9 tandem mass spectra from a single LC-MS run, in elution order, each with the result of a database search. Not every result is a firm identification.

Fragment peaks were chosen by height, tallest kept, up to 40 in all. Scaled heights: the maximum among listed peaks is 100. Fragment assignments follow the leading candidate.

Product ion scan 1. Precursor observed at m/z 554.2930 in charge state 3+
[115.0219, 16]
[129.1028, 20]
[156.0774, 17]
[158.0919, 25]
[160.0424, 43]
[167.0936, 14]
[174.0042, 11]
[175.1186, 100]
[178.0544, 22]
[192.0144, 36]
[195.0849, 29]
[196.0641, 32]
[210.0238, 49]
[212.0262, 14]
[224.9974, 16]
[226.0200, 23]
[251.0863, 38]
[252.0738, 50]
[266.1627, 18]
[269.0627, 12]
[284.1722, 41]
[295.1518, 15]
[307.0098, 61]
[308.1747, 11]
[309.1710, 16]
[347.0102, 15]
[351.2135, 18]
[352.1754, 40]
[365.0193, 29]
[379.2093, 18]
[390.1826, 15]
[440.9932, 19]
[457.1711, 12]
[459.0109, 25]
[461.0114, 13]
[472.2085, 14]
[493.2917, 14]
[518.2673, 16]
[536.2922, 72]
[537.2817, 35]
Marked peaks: none
Rank 1: no reliable match

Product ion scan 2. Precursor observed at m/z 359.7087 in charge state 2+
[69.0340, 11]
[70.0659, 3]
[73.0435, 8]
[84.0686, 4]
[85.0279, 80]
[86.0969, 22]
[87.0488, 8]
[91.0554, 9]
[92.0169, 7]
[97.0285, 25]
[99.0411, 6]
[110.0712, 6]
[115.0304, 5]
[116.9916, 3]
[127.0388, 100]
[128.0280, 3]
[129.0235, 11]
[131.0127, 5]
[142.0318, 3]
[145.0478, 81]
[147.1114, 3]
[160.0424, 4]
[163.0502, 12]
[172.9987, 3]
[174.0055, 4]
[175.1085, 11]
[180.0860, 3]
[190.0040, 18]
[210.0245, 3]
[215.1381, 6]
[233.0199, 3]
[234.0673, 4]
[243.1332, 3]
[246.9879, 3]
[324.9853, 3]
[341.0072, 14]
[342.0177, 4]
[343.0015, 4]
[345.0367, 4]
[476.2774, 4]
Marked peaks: none
Rank 1: no reliable match

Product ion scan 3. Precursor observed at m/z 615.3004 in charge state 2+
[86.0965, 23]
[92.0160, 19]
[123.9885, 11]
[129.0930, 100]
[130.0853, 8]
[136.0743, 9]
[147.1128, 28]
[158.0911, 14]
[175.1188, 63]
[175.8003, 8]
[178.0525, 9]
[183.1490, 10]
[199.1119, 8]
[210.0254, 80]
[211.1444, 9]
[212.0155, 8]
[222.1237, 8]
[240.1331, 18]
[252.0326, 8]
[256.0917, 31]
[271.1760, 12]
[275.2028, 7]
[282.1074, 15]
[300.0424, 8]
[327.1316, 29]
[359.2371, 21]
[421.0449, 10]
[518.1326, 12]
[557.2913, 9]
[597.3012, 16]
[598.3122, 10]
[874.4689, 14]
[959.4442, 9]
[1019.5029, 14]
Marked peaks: none
Rank 1: unidentified

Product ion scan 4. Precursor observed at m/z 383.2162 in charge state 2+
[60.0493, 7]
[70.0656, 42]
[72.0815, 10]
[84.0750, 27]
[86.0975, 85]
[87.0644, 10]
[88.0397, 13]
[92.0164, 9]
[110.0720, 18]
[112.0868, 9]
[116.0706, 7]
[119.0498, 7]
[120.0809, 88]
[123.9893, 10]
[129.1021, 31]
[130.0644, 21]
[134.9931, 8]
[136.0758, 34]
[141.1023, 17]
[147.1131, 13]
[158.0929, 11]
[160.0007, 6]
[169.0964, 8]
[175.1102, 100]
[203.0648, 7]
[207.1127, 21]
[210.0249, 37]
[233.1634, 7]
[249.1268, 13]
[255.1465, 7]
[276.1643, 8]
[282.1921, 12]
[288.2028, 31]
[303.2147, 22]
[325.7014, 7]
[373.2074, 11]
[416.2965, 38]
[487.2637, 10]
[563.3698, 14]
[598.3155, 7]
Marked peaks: none
Rank 1: not identified

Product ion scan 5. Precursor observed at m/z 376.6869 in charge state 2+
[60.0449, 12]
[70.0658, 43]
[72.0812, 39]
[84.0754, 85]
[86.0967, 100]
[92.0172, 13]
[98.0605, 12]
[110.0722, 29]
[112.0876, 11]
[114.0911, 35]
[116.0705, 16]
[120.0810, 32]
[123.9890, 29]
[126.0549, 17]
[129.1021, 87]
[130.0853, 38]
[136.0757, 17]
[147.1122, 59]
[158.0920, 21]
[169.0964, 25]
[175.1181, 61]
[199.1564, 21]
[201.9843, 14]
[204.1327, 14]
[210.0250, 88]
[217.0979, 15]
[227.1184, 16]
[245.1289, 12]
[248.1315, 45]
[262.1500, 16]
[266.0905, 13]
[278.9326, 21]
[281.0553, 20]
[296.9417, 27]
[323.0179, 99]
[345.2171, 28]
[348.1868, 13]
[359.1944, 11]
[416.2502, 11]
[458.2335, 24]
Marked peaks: none
Rank 1: no confident match

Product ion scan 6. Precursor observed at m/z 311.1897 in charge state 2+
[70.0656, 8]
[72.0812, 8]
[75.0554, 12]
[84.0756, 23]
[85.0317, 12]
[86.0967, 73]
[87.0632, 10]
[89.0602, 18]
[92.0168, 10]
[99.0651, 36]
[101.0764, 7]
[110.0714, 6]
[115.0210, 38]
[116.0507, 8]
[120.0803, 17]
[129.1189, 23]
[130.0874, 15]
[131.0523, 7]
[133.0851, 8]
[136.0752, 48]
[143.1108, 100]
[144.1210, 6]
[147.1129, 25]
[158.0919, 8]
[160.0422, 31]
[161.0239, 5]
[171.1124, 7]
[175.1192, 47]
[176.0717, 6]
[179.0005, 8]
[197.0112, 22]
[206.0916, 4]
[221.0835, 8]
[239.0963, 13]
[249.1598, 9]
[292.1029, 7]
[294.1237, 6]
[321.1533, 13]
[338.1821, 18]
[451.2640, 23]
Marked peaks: none
Rank 1: none found

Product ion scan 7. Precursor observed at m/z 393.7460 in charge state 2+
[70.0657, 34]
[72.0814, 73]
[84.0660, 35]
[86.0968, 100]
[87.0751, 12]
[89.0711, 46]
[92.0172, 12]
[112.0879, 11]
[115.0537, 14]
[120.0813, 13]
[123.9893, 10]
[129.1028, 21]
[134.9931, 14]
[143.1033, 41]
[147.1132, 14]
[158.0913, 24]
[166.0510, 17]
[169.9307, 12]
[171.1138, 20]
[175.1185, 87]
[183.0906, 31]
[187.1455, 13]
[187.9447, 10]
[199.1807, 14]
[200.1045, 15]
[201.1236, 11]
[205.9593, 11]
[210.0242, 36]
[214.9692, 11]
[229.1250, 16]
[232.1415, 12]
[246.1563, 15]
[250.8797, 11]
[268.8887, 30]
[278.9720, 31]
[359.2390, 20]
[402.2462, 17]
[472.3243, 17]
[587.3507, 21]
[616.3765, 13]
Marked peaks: immonium L/I (86.10), immonium R-NH3 (112.09), y1-NH3 (158.09), y1 (175.12), y2-NH3 (229.13), y2 (246.16), y3 (359.24), y5 (587.35)
Rank 1: KALDLAR
Chance of being right: 40%
Other candidates: VAKEIAR - 30%
More than one sequence is compatible with the scan.

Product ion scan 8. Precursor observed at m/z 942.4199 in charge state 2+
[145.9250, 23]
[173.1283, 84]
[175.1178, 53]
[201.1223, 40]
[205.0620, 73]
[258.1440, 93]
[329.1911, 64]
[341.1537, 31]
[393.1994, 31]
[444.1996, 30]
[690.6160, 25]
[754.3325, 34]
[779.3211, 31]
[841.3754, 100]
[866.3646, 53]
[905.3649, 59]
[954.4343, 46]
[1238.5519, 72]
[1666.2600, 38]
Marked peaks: none
Rank 1: no reliable match

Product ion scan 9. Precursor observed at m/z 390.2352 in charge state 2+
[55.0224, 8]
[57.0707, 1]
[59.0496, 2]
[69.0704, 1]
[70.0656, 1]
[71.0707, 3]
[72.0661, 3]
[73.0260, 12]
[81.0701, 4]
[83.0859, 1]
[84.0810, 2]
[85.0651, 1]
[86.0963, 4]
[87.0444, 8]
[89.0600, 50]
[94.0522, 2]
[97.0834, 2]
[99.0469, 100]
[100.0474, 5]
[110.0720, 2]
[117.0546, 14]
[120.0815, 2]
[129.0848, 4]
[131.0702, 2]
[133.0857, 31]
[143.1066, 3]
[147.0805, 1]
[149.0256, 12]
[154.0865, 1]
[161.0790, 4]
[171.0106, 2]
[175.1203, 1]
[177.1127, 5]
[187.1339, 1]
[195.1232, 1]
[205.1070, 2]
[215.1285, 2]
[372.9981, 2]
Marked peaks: none
Rank 1: no peptide assigned

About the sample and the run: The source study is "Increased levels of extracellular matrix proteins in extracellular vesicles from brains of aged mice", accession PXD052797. The sample originates from Mus musculus. The sample: strain: C57BL/6J; material: brain extracellular vesicles. Digest: trypsin. Tandem mass spectra were obtained on Q Exactive HF.